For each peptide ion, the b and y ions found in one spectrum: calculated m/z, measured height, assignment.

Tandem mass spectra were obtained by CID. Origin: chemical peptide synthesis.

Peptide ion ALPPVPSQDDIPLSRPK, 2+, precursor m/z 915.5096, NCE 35
676.862:4 y12^2
697.436:4 y6
810.520:4 y7
823.449:100 y15^2
925.547:1 y8
1133.584:2 b11
1352.717:7 y12
1548.838:1 y14

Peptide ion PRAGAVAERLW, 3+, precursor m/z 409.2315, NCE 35
205.097:16 y1
227.132:7 b5^2
254.161:2 b2
276.666:56 b6^2
302.166:4 y4^2
312.185:41 b7^2
318.181:6 y2
325.198:2 b3
337.685:91 y5^2
376.706:13 b8^2
382.220:3 b4
387.219:20 y6^2
453.257:89 b5
454.757:34 b9^2
474.282:23 y3
486.767:1 y9^2
511.299:53 b10^2
552.325:77 b6
564.817:2 y10^2
603.325:76 y4
623.362:7 b7
674.362:100 y5
773.430:1 y6

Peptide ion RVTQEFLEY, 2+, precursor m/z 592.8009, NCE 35
182.081:16 y1
243.145:6 b4^2
311.124:16 y2
357.224:2 b3
381.201:3 b6^2
424.208:9 y3
437.743:24 b7^2
485.283:5 b4
502.264:100 b8^2
571.276:6 y4
614.326:8 b5
700.319:2 y5
761.394:24 b6
828.377:2 y6
874.478:62 b7
1003.521:72 b8

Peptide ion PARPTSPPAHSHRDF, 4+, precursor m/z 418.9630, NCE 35
166.086:2 y1
169.097:1 b2
262.153:3 b5^2
287.640:4 y4^2
305.669:14 b6^2
325.198:2 b3
331.156:25 y5^2
338.182:20 b10^3
354.195:12 b7^2
355.174:15 y9^3
367.193:14 b11^3
384.184:1 y10^3
399.686:11 y6^2
402.722:5 b8^2
437.214:3 y3
438.240:23 b9^2
450.218:3 y12^3
464.913:4 b13^3
483.731:15 y8^2
502.252:18 y13^3
503.255:14 b14^3
506.770:8 b10^2
523.299:23 b5
525.931:100 y14^3
532.257:22 y9^2
574.273:11 y4
575.773:6 y10^2
610.331:10 b6
661.305:19 y5
674.823:2 y12^2
875.473:3 b9

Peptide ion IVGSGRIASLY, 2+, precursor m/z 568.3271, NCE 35
182.081:5 y1
213.160:16 b2
270.181:2 b3
285.672:7 b6^2
295.165:7 y2
357.213:2 b4
377.732:1 b8^2
382.197:8 y3
414.235:1 b5
421.248:8 b9^2
433.740:3 y8^2
453.234:8 y4
462.251:15 y9^2
477.790:29 b10^2
511.785:8 y10^2
683.420:7 b7
722.420:2 y6
754.457:30 b8
779.441:7 y7
841.489:20 b9
866.473:5 y8
923.495:100 y9
954.573:25 b10
1022.563:3 y10

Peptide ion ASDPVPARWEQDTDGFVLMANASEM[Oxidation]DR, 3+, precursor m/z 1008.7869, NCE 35
371.156:2 b4
397.711:1 b8^2
419.672:3 y7^2
437.181:9 y3
470.225:2 b5
490.751:2 b9^2
520.710:4 y9^2
555.272:3 b10^2
566.224:14 y4
567.277:4 b6
577.252:3 y10^2
619.302:2 b11^2
626.787:5 y11^2
638.314:1 b7
653.256:48 y5
676.815:3 b12^2
700.321:4 y12^2
724.293:28 y6
727.339:5 b13^2
728.832:5 y13^2
784.852:4 b14^2
786.345:3 y14^2
794.416:5 b8
813.363:10 b15^2
836.869:8 y15^2
838.336:68 y7
886.897:42 b16^2
894.382:12 y16^2
909.373:66 y8
936.432:100 b17^2
958.412:10 y17^2
980.495:16 b9
992.974:72 b18^2
1040.414:67 y9
1058.494:58 b19^2
1094.012:82 b20^2
1109.537:7 b10
1115.973:7 y19^2
1151.034:10 b21^2
1153.498:60 y10
1186.552:74 b22^2
1194.023:7 y20^2
1230.068:34 b23^2
1237.596:11 b11
1252.566:27 y11
1278.068:10 y22^2
1294.590:20 b24^2
1327.602:1 y23^2
1352.623:3 b12
1368.107:9 b25^2
1376.129:6 y24^2
1399.634:2 y12
1425.621:12 b26^2
1433.642:4 y25^2
1453.671:2 b13
1456.656:3 y13
1568.698:8 b14
1571.683:3 y14
1625.719:4 b15
1772.787:3 b16
1871.856:5 b17
1984.940:2 b18

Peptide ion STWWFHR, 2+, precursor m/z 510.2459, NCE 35
175.119:9 y1
189.087:5 b2
312.178:23 y2
375.166:99 b3
416.206:100 y5^2
459.246:47 y3
466.730:18 y6^2
561.246:6 b4
645.326:70 y4
708.314:3 b5
831.405:29 y5
845.373:14 b6

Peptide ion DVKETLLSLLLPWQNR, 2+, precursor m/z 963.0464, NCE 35
472.240:2 b4
573.288:1 b5
603.300:2 y4
661.900:1 b12^2
686.372:3 b6
700.353:100 y5
799.456:17 b7
813.437:44 y6
818.969:3 b14^2
855.999:4 y14^2
875.991:2 b15^2
886.488:4 b8
905.533:8 y15^2
926.521:27 y7
999.572:8 b9
1039.605:10 y8
1112.656:23 b10
1126.637:23 y9
1225.740:48 b11
1239.721:13 y10
1322.793:1 b12
1352.805:3 y11
1453.853:4 y12
1582.895:2 y13
1750.974:2 b15

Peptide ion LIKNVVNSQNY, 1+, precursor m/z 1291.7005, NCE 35
424.183:6 y3
469.313:5 b4
511.215:4 y4
568.382:17 b5
625.258:12 y5
667.450:43 b6
724.326:10 y6
781.493:30 b7
823.394:7 y7
868.525:25 b8
937.437:10 y8
996.584:55 b9
1065.532:79 y9
1110.627:100 b10
1178.616:4 y10

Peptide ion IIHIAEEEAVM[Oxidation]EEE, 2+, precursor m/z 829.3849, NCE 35
277.103:9 y2
364.234:4 b3
406.146:23 y3
477.318:4 b4
548.355:7 b5
553.181:50 y4
626.816:12 b11^2
652.249:15 y5
677.398:14 b6
691.337:26 b12^2
716.301:2 y12^2
723.287:18 y6
755.858:100 b13^2
772.843:1 y13^2
806.441:18 b7
852.329:6 y7
935.483:29 b8
981.372:7 y8
1006.520:39 b9
1105.589:89 b10
1110.414:5 y9
1181.451:2 y10
1252.624:36 b11
1294.536:2 y11
1381.667:18 b12
1510.709:1 b13

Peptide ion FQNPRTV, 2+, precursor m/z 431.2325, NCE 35
219.134:1 y2
276.134:61 b2
357.698:5 y6^2
372.693:5 b6^2
375.235:1 y3
390.177:14 b3
472.288:39 y4
586.331:100 y5
643.331:2 b5
714.389:3 y6
744.379:2 b6

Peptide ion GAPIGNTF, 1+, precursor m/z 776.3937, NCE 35
339.203:3 b4
396.224:3 b5
438.198:1 y4
510.267:7 b6
551.282:2 y5
611.315:10 b7
648.335:100 y6

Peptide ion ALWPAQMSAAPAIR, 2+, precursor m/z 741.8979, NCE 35
371.208:9 b3
456.293:39 y4
468.261:2 b4
472.753:1 y9^2
527.330:17 y5
539.298:2 b5
556.798:79 y11^2
598.367:9 y6
649.837:100 y12^2
667.356:8 b6
685.399:32 y7
798.397:9 b7
816.440:18 y8
885.429:4 b8
944.498:8 y9
956.466:9 b9
1015.535:4 y10
1027.503:27 b10
1112.588:81 y11
1298.667:1 y12
1308.677:3 b13

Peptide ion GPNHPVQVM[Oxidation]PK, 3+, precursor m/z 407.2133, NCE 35
155.081:6 b2
244.166:5 y2
245.638:2 y4^2
252.122:5 b5^2
269.124:1 b3
301.656:26 b6^2
309.668:10 y5^2
359.202:1 y6^2
365.685:30 b7^2
391.201:7 y3
415.219:2 b8^2
476.258:6 y8^2
488.737:2 b9^2
490.269:41 y4
503.236:1 b5
533.279:100 y9^2
581.805:4 y10^2
602.305:9 b6
618.328:39 y5
717.396:2 y6
730.363:2 b7
814.449:5 y7